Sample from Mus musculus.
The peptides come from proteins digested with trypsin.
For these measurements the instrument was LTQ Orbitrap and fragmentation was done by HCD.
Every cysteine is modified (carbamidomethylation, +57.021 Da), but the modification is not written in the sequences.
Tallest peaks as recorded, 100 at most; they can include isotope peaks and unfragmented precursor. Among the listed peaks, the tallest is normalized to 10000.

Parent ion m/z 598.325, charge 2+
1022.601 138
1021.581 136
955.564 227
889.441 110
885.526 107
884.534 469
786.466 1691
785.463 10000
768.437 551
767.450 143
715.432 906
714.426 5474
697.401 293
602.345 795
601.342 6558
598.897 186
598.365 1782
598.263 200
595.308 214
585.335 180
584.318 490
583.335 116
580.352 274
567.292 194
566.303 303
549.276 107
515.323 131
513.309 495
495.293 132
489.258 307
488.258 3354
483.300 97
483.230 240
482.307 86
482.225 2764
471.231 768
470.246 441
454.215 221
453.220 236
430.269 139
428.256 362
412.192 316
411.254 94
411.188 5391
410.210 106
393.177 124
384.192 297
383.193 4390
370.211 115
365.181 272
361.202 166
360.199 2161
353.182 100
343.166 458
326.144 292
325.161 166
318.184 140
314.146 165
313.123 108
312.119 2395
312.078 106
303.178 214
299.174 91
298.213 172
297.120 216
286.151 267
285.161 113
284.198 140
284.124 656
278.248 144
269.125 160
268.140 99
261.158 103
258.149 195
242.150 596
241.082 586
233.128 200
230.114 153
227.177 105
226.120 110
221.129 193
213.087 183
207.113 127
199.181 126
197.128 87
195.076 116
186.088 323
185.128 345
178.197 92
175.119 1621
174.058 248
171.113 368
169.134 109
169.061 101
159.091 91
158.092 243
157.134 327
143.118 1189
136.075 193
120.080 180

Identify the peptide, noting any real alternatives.
1. [Gln->pyro-Glu]-QEAVALLQGQR | confident, 99%

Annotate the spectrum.
143.118 int(AV-CO), 157.134 int(AL-CO), 158.092 y1-NH3, 171.113 int(AV), 175.119 y1, 185.128 int(AL), 186.088 int(QG), 199.181 int(LL-CO), 213.087 a2, 227.177 int(LL), 241.082 b2, 242.150 int(LQ), 284.124 a3, 284.198 int(VAL), 286.151 y2-NH3, 298.213 int(ALL), 299.174 int(LQG), 303.178 y2, 312.119 b3, 313.123 b3 iso1, 314.146 int(QGQ), 360.199 y3, 361.202 y3 iso1, 383.193 a4, 384.192 a4 iso1, 393.177 b4-H2O, 411.188 b4, 412.192 b4 iso1, 470.246 y4-H2O, 471.231 y4-NH3, 482.225 b5, 483.230 b5 iso1, 488.258 y4, 489.258 y4 iso1, 584.318 y5-NH3, 595.308 b6, 601.342 y5, 602.345 y5 iso1, 697.401 y6-NH3, 714.426 y6, 715.432 y6 iso1, 768.437 y7-NH3, 785.463 y7, 786.466 y7 iso1, 884.534 y8, 955.564 y9

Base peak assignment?
m/z: 785.463 | Ion: y7 | Description: the last 7 residues (ALLQGQR), charge 1+